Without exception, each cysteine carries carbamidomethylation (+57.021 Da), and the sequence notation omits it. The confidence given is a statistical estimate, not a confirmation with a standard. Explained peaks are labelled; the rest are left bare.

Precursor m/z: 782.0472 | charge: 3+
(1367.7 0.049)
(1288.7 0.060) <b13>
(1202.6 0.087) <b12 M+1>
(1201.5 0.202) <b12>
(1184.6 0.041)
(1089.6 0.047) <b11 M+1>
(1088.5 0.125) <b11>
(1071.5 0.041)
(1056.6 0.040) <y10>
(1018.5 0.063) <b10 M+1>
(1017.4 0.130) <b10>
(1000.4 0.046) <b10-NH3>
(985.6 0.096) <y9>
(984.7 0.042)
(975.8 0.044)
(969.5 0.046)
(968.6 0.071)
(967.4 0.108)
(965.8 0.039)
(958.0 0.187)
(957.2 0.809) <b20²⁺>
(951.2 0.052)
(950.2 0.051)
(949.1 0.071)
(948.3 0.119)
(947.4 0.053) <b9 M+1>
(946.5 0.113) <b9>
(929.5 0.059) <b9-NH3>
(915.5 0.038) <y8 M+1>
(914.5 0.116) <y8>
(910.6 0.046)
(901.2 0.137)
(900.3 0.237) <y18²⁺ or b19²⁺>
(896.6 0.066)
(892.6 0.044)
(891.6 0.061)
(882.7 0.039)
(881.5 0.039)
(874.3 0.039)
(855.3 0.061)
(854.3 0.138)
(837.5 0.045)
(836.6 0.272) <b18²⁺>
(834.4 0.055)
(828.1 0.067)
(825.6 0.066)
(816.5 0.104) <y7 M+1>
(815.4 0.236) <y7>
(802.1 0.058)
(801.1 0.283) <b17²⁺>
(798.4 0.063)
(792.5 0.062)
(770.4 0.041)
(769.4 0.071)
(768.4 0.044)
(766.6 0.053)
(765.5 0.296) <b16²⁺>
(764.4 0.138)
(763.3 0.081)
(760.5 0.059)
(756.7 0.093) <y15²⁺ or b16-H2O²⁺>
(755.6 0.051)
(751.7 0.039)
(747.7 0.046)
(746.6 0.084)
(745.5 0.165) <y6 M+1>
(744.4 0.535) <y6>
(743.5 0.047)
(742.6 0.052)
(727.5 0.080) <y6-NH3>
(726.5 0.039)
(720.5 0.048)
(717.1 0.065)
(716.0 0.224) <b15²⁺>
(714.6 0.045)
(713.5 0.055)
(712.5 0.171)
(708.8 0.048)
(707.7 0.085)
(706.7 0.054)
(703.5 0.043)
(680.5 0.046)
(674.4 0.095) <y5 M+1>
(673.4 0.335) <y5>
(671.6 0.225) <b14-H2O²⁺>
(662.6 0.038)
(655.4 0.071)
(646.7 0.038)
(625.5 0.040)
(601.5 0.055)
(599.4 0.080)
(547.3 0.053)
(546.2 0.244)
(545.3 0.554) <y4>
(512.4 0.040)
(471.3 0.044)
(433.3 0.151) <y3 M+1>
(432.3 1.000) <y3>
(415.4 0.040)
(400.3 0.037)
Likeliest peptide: DANNMTDALAALSAAVAAQLPCR
Estimated probability: 99%
PTMs: only the fixed ones
Theoretical neutral mass: 2343.1311 Da
Explained intensity: 62%
Bond coverage: 12 of 22
Precursor neutral mass: 2343.120 Da
Residues whose order the peaks leave open: D1-L9, P21-R23

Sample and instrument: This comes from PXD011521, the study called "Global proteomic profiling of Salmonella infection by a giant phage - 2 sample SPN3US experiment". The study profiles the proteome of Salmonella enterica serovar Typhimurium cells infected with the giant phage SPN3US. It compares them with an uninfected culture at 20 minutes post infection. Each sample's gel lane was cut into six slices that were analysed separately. Enzymatic digestion was performed using trypsin. The data come from LTQ Orbitrap Velos. Expect fragment mass errors of up to 0.5 m/z.